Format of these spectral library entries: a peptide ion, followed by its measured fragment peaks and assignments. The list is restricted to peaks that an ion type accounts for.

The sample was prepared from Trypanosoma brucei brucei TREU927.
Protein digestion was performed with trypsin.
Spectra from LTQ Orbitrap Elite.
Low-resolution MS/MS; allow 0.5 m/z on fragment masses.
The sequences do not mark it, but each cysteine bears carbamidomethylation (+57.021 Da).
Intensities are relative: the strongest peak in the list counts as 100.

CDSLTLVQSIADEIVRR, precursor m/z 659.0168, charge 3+
Peak: 258.1 / 3 "b2-H2O"
Peak: 276.0 / 15 "b2"
Peak: 345.2 / 11 "b3-H2O"
Peak: 363.1 / 14 "b3"
Peak: 430.3 / 6 "y3"
Peak: 458.2 / 5 "b4-H2O"
Peak: 476.2 / 2 "b4"
Peak: 594.1 / 7 "y10++"
Peak: 643.6 / 33 "y11++"
Peak: 672.5 / 6 "y5"
Peak: 700.1 / 36 "y12++"
Peak: 750.7 / 100 "y13++"
Peak: 807.2 / 40 "y14++"
Peak: 841.7 / 18 "y15-H2O++"
Peak: 850.7 / 80 "y15++"
Peak: 908.2 / 13 "y16++"
Confidence: 99%

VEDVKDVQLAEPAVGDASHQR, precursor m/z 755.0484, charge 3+
Peak: 344.1 / 14 "b3"
Peak: 435.5 / 10 "y8++"
Peak: 440.2 / 12 "y3"
Peak: 443.2 / 8 "b4"
Peak: 513.7 / 8 "b9++"
Peak: 519.4 / 100 "y10++"
Peak: 527.3 / 10 "y4"
Peak: 598.2 / 24 "y5"
Peak: 599.3 / 10 "y5 iso1"
Peak: 640.8 / 19 "y18+++"
Peak: 679.1 / 24 "y19+++"
Peak: 713.4 / 12 "y6"
Peak: 770.3 / 48 "y7"
Peak: 771.4 / 21 "y7 iso1"
Peak: 847.2 / 22 "y16++"
Peak: 869.5 / 20 "y8"
Peak: 870.5 / 11 "y8 iso1"
Peak: 911.3 / 28 "y17++"
Peak: 913.5 / 13 "b8"
Peak: 940.4 / 11 "y9"
Peak: 960.7 / 13 "y18++"
Peak: 1026.6 / 12 "b9"
Peak: 1037.6 / 81 "y10"
Peak: 1038.5 / 41 "y10 iso1"
Peak: 1097.6 / 16 "b10"
Peak: 1226.7 / 32 "b11"
Peak: 1227.7 / 17 "b11 iso1"
Confidence: 99%